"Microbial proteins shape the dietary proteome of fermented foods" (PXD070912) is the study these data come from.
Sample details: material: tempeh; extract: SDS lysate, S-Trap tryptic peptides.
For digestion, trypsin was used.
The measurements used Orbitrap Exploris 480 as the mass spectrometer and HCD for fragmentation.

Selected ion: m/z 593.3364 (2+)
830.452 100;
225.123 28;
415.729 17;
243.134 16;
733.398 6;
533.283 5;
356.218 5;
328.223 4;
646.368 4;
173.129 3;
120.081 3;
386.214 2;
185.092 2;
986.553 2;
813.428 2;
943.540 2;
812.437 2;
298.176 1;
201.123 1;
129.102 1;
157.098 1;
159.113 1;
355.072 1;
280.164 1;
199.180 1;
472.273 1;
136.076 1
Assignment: [+42.0106]-SLIPSIFGGPR (secure, 99%)
Formula: C55H88N14O15
Error: +2.4 ppm
Matched intensity: 96%
Residues whose order the peaks leave open: S1-L2, G8-R11
Assignments:
y8 830.452
b2-H2O 225.123
y8++ 415.729
b2 243.134
y7 733.398
y5 533.283
b3 356.218
a3 328.223
y6 646.368
internal SI-CO 173.129
F immonium 120.081
y4 386.214
internal PS 185.092
y8-NH3 813.428
y9 943.540
y8-H2O 812.437
internal IPS 298.176
internal SI 201.123
internal PS-CO 157.098
internal IPS-H2O 280.164
y9++ 472.273